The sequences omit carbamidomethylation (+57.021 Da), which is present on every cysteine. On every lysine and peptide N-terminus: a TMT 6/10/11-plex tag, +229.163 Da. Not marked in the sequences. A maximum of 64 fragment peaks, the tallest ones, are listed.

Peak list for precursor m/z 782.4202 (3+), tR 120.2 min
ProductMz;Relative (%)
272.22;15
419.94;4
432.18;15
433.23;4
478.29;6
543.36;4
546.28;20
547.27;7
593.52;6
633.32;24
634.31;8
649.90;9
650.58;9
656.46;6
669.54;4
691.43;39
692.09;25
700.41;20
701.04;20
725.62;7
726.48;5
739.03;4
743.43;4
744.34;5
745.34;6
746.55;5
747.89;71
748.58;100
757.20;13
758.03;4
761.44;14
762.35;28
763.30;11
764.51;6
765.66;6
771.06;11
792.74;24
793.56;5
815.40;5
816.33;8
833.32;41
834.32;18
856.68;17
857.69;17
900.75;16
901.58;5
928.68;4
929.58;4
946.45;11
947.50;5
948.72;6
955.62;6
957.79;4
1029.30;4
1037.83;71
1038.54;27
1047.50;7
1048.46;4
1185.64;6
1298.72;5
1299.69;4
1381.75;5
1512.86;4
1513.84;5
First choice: DVVLSIVN[+0.9840]DLTIAESNCPR
How sure: 95%
Modifications: deamidation on N8
Chemical formula: C97[13C]4H170N25[15N]O35S
Calculated mass: 2344.2147 Da
Precursor error: +10.2 ppm
Bonds covered: 14 of 18
Source protein: Collagen alpha-3(VI) chain (COL6A3, P12111)
Protein positions: 2423-2441
Taxon: Homo sapiens
Precursor neutral mass: 2344.239 Da
Matched peaks: y2 at 272.22, y3 at 432.18, y3 isotope at 433.23, b3 at 543.36, y4 at 546.28, y4 isotope at 547.27, b9(2+) at 593.52, y5 at 633.32, y5 isotope at 634.31, b10(2+) at 649.90, b4 at 656.46, b11-18(2+) at 691.43, b11(2+) at 700.41, b5 at 743.43, y6-18 at 744.34, b12-18(2+) at 747.89, b12(2+) at 757.20, y6 at 762.35, y6 isotope at 763.30, b13(2+) at 792.74, y7-18 at 815.40, y7-17 at 816.33, y7 at 833.32, y7 isotope at 834.32, b6 at 856.68, b15(2+) at 900.75, y8 at 946.45, y8 isotope at 947.50, b16-18(2+) at 948.72, b7 at 955.62, b17(2+) at 1037.83, y9 at 1047.50, y9 isotope at 1048.46, b9 at 1185.64, b10 at 1298.72, b10 isotope at 1299.69, b11-18 at 1381.75, b12 at 1512.86, b12 isotope at 1513.84

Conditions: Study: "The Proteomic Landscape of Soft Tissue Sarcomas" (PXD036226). The sample is from Homo sapiens. The sample: material: formalin-fixed paraffin-embedded tumour tissue; clinical group: soft tissue sarcoma; mixed: 10 sarcoma patient samples plus pooled reference; fraction: high-pH fraction 04. Digestion protease: trypsin. Tandem mass spectra were obtained on Orbitrap Fusion Lumos by means of CID fragmentation. The fragment scans are low resolution (about ±0.5 m/z).